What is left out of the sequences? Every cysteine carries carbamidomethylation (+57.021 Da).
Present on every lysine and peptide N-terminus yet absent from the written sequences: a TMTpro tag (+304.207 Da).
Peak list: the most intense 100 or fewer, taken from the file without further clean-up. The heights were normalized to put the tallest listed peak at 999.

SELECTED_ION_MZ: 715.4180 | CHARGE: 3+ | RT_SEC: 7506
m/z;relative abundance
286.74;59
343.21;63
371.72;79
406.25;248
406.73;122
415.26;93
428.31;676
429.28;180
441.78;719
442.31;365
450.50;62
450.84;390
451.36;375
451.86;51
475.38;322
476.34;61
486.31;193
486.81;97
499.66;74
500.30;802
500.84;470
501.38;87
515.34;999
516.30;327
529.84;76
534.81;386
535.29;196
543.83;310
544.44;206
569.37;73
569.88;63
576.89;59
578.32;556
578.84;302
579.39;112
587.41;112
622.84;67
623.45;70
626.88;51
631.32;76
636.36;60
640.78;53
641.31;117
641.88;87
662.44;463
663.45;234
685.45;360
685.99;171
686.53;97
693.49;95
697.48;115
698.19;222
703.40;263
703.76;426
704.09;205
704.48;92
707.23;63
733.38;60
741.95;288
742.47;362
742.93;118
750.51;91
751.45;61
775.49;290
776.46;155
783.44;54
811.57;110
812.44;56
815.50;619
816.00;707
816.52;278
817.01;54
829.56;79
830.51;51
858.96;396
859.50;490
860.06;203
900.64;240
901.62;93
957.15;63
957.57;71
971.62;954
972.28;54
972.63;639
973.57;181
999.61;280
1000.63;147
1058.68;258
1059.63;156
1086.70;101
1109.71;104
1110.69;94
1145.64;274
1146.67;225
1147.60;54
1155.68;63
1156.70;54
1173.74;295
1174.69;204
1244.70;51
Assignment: GLPLGSAVSSPVLFSPVGR
ID confidence: 99%
Could also be: n/a
Modified residues: only the fixed ones
Elemental formula: C92[13C]7H163N23[15N]2O27
Precursor mass error: -0.2 ppm
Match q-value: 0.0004
Protein's organism: Homo sapiens
Observed mass: 2143.232 Da
Fragment matches: 428.31 [y4] | 429.28 [y4 iso1] | 475.38 [b2] | 476.34 [b2 iso1] | 486.31 [y9²⁺] | 515.34 [y5] | 516.30 [y5 iso1] | 529.84 [y10²⁺] | 543.83 [b9²⁺] | 544.44 [a3] | 587.41 [b10²⁺] | 622.84 [y12²⁺] | 626.88 [b11-H2O²⁺] | 662.44 [y6] | 663.45 [y6 iso1] | 685.45 [b12²⁺ or b4] | 741.95 [b13²⁺] | 742.47 [b5] | 775.49 [y7] | 776.46 [y7 iso1] | 811.57 [b6-H2O] | 812.44 [b6-H2O iso1] | 815.50 [b14²⁺] | 829.56 [b6] | 830.51 [b6 iso1] | 859.50 [b15²⁺] | 900.64 [b7] | 901.62 [b7 iso1] | 957.15 [b17²⁺] | 971.62 [y9] | 999.61 [b8] | 1000.63 [b8 iso1] | 1058.68 [y10] | 1059.63 [y10 iso1] | 1086.70 [b9] | 1145.64 [y11] | 1146.67 [y11 iso1] | 1155.68 [b10-H2O] | 1156.70 [b10-H2O iso1] | 1173.74 [b10] | 1174.69 [b10 iso1] | 1244.70 [y12]

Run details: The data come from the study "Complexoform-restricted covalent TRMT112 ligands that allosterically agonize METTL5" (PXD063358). This sample is of Homo sapiens origin. Recorded for this sample: strain: Ramos; material: cells; extract: streptavidin enrichment of probe-labelled proteins (protein-directed ABPP); method: TMT multiplex, MS3, Orbitrap; multiplexed conditions: DMSO or competitors FWG-1A, FWG-1B, FWG-2A, FWG-2B (50 µM, 3 h) followed by alkyne probes FWG-3A, FWG-3B, FWG-4A, FWG-4B (10 µM, 1 h); fraction: 01. The sample was digested using trypsin. Spectra were acquired by CID fragmentation. Fragment tolerance: 0.5 m/z.